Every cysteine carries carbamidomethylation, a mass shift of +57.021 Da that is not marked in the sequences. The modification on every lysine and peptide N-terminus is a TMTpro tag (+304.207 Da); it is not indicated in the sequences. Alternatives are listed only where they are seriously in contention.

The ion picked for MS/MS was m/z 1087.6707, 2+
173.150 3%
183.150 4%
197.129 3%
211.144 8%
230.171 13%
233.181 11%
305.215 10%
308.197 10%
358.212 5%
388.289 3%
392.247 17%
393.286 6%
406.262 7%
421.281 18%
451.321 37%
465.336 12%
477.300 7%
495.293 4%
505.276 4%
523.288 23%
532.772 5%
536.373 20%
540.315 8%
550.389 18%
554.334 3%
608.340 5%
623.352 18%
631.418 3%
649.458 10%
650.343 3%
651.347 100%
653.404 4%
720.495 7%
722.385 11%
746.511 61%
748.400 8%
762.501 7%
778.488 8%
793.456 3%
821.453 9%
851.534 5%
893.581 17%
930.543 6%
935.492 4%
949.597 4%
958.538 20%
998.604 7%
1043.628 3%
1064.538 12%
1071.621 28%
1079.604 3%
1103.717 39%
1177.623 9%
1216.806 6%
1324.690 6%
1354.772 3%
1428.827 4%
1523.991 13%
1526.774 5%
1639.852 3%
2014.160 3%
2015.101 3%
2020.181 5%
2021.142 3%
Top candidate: SMQPPIIPLFPVVK 99%
Mass error: +3.4 ppm
Backbone bonds with an ion: 11 of 13
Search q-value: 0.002
Order not fixed by the main ion series: P5-I6, P8-L9
Annotated peaks: {"y1": 451.321, "y2": 550.389, "y3": 649.458, "y4": 746.511, "y5": 893.581, "y7": 1103.717, "y8": 1216.806, "y11": 1523.991, "y11^2": 762.501, "b1": 392.247, "b2": 523.288, "b3": 651.347, "b4": 748.400, "b6": 958.538, "b7": 1071.621, "b10": 1428.827, "b2-H2O": 505.276, "a2": 495.293, "a3": 623.352, "a6": 930.543, "a7": 1043.628, "internal-PI-CO": 183.150, "internal-PV": 197.129, "internal-PI": 211.144, "internal-PPI": 308.197, "internal-PLF": 358.212, "internal-PPII": 421.281, "internal-PLFPV": 554.334, "internal-PPIIPL": 631.418, "internal-PLFPVV": 653.404, "whole tag": 305.215}

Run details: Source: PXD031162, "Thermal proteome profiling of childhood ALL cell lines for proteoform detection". The sample was sourced from Homo sapiens. Recorded for this sample: material: cells; health: childhood B cell precursor acute lymphoblastic leukemia; extract: soluble protein after heat treatment; fraction: 56. Proteolysis: trypsin. Fragmentation: HCD; instrument: Q Exactive HF.